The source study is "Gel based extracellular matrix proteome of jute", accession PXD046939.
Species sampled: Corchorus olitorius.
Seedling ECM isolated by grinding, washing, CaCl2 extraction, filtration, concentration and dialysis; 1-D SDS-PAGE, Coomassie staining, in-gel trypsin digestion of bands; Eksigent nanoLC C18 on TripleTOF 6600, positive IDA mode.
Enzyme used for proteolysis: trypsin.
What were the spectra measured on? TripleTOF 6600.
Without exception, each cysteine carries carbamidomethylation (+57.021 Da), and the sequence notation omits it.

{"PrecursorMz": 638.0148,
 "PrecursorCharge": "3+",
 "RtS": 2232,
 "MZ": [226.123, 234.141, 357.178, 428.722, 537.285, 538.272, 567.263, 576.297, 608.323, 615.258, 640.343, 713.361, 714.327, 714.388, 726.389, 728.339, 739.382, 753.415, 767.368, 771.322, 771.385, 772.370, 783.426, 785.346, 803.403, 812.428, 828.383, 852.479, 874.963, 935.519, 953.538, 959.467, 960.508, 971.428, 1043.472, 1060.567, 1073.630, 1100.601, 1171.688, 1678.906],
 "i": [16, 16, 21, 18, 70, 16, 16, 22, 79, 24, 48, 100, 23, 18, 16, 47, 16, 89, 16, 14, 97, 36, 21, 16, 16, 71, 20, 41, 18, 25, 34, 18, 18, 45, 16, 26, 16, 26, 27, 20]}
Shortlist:
1) ASIRPDIVTFVHDNISK, 99%
Calculated mass: 1911.0214 Da; Bonds covered: 10 of 16; Protein: Ribosomal protein L4/L1e (COLO4_27096, A0A1R3HT88); Taxon: Corchorus olitorius; Order taken from the database: A1-D6, S16-K17
Fragment ions: 234.14 (y2); 576.30 (y5); 713.36 (y6); 357.18 (y6++); 812.43 (y7); 959.47 (y8); 1060.57 (y9); 640.34 (b6); 753.42 (b7); 852.48 (b8); 953.54 (b9); 1100.60 (b10); 726.39 (b13++); 783.43 (b14++); 1678.91 (b15); 935.52 (b9-H2O); 874.96 (b16-NH3++)